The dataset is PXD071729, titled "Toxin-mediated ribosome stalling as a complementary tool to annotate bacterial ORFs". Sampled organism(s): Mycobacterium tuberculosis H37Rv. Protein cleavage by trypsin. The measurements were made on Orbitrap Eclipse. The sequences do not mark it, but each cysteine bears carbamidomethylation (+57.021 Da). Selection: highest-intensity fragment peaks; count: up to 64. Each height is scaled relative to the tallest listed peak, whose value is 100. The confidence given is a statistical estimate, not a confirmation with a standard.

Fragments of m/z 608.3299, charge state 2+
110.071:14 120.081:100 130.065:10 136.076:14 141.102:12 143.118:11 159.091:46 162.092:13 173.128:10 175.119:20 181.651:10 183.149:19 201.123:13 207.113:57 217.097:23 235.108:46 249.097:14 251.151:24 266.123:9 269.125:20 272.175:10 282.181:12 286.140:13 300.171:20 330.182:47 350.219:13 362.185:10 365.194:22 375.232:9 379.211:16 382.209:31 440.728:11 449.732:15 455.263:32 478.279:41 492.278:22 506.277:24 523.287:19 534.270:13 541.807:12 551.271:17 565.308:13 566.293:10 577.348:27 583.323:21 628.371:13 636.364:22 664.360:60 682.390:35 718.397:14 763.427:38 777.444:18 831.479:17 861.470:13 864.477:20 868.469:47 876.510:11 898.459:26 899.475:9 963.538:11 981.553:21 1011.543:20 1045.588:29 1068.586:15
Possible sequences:
* FSLWVQHLVS (prob. 99%)
Calculated mass: 1214.6448 Da
Precursor mass error: +0.4 ppm
Intensity explained: 60%
Cleavages seen: 8 of 9
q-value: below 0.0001
Protein match: SteA-like C-terminal domain-containing protein (Rv1697, O33198)
Location: 384-393
Measured neutral mass: 1214.645 Da
Stretches of unproven order: V9-S10
What each peak is:
* 455.263 = y4
* 583.323 = y5
* 682.390 = y6
* 868.469 = y7
* 981.553 = y8
* 1068.586 = y9
* 235.108 = b2
* 534.270 = b4
* 898.459 = b7
* 449.732 = b7^2
* 1011.543 = b8
* 506.277 = b8^2
* 565.308 = y5-H2O
* 566.293 = y5-NH3
* 963.538 = y8-H2O
* 217.097 = b2-H2O
* 330.182 = b3-H2O
* 440.728 = b7-H2O^2
* 207.113 = a2
* 173.128 = SL-CO internal
* 201.123 = SL internal
* 251.151 = HL internal
* 266.123 = QH internal
* 272.175 = LW-CO internal
* 300.171 = LW internal
* 350.219 = HLV internal
* 365.194 = VQH internal
* 379.211 = QHL internal
* 478.279 = VQHL internal
* 551.271 = WVQH internal
* 110.071 = imm. H
* 120.081 = imm. F
* 159.091 = imm. W